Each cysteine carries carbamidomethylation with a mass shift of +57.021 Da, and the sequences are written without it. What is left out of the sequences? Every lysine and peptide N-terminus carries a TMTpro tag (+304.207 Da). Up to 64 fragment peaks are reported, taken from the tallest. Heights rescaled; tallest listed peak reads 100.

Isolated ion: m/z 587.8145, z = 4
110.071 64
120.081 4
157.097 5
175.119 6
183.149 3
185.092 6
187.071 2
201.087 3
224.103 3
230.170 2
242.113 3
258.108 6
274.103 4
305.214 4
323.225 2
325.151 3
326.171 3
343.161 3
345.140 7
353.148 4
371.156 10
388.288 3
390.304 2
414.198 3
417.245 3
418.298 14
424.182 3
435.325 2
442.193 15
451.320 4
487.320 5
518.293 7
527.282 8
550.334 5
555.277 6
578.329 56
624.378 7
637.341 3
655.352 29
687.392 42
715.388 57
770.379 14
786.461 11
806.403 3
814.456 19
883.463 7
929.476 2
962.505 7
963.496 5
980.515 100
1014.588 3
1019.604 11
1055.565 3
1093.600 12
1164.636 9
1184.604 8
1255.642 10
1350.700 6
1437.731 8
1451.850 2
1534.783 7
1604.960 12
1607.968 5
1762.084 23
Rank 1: LCHVPSGEALPLDHTLER - near certain
Calculated monoisotopic mass: 2347.2279 Da | Error: +0.4 ppm | Intensity explained: 83% | Bonds covered: 16 of 17 | Measured neutral mass: 2347.229 Da
Peak annotations:
imm. H	110.071
int(PS-CO)	157.097
y1	175.119
int(PS)	185.092
int(GE)	187.071
int(EA)	201.087
int(PSG-H2O)	224.103
int(PSG)	242.113
int(GEA)	258.108
int(SGE)	274.103
cleaved tag	305.214
int(PLD)	326.171
int(SGEA)	345.140
int(PSGE)	371.156
a1	390.304
y3	417.245
b1	418.298
int(PSGEA)	442.193
y4	518.293
a2	550.334
int(PSGEAL)	555.277
b2	578.329
y5-H2O	637.341
y5	655.352
a3	687.392
b3	715.388
y6	770.379
a4	786.461
b4	814.456
y7	883.463
y8-H2O	962.505
y8-NH3	963.496
y8	980.515
b7	1055.565
y9	1093.600
y10	1164.636
b8	1184.604
b9	1255.642
y12	1350.700
y13	1437.731
y14	1534.783

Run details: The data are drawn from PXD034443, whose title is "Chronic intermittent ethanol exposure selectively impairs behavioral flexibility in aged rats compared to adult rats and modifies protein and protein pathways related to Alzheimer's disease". Origin (species): Rattus norvegicus. Sample conditions: material: hippocampus; time: young adult (8 weeks old at start); tmt mix: ethanol gavage and water gavage rats; fraction: 21. The digesting enzyme was trypsin. For these measurements the instrument was Q Exactive HF.